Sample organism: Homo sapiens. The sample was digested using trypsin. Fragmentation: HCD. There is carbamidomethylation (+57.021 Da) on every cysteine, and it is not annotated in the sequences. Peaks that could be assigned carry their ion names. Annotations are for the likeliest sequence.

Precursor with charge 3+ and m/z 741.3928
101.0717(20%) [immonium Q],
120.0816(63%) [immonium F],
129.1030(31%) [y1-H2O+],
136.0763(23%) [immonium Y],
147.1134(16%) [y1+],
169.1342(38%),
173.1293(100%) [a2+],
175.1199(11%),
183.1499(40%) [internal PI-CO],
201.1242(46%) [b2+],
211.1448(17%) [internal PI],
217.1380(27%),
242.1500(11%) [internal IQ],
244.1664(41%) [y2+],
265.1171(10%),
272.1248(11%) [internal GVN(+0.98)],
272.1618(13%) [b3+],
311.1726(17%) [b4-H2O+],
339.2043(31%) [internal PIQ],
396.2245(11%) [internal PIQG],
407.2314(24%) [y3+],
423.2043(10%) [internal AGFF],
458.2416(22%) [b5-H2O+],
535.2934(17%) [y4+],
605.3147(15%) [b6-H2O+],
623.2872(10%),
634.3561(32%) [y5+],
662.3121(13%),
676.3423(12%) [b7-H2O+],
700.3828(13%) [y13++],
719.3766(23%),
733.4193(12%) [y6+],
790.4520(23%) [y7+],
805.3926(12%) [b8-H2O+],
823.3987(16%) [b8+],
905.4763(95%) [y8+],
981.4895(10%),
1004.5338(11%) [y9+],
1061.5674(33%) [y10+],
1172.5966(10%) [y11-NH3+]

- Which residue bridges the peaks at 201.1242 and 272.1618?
  The gap comes to 71.0376. The residue that fits is alanine (A), residue mass 71.0371.

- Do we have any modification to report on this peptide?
  Yes, the peptide carries deamidation on N14.

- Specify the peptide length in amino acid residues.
  Residue count: 21.

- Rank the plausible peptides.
  SIAGFFAEPIQGVN(+0.98)GVVQYPK
Confidence: 99%

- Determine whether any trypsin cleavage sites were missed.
  None were missed.